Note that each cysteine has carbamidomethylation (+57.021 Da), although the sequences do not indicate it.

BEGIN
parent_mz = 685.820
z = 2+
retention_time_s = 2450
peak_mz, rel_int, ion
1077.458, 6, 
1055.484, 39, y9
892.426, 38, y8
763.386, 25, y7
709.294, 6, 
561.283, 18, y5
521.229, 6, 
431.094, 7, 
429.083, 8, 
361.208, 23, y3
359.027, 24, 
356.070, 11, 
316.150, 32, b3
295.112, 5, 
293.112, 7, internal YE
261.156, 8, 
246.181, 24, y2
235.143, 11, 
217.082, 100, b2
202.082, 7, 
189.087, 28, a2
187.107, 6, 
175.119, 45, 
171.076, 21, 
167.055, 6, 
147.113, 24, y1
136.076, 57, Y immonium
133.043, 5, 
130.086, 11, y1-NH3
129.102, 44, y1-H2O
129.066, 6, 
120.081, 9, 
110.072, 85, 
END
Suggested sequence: TDVYETTAEDVK
Conf.: almost certain
Other candidates: nothing close
Mods: none
Bond coverage: 8 of 11
Stretches of unproven order: T1-D2, A8-E9

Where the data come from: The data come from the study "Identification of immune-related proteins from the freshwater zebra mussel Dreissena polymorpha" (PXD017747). Organism of origin: Dreissena polymorpha. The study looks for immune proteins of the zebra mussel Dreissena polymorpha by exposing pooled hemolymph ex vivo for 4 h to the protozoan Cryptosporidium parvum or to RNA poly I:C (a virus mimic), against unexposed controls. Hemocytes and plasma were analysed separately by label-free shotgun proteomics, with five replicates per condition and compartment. Cleaved with trypsin. Which instrument? Q Exactive HF.